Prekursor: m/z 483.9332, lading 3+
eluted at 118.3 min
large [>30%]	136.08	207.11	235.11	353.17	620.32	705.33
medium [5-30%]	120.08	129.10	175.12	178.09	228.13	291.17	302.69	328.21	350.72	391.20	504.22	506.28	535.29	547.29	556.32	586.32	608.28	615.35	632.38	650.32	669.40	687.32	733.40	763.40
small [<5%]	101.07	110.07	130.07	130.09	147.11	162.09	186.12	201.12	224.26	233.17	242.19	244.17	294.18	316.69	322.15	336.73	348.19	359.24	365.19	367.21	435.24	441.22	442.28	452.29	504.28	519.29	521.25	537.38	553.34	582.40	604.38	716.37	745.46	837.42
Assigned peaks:
175.12 y1 +R
521.25 y3 +W[+31.9898]Q
608.28 y4 +S
705.33 y5 +P
353.17 y5 2+
242.19 b2 +IK
632.38 b5 +VQY
316.69 b5 2+
745.46 b6 +L
504.22 y3-NH3
687.32 y5-H2O
452.29 b4-NH3
615.35 b5-NH3
604.38 a5
391.20 internal VQY
504.28 internal VQYL
519.29 internal KVQY
101.07 imm. Q
136.08 imm. Y
Top candidate: IKVQYLPSW[+31.9898]QR (prob. 85%)
Formula: C67H104N18O18; Monoisotopic mass: 1448.7776 Da; Mass error: +0.1 ppm; Intensity explained: 39%; Bond coverage: 6 of 10; Species: Drosophila melanogaster; Residues the ladder does not order: I1-K2, V3-Y5, W9-Q10

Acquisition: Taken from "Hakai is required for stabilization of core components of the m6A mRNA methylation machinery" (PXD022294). Sample origin: Drosophila melanogaster. Recorded for this sample: strain: S2R+; material: cells; genotype: control knockdown (lacZ dsRNA). Proteins were cut into peptides with trypsin. How were the spectra acquired? On Q Exactive Plus, using HCD.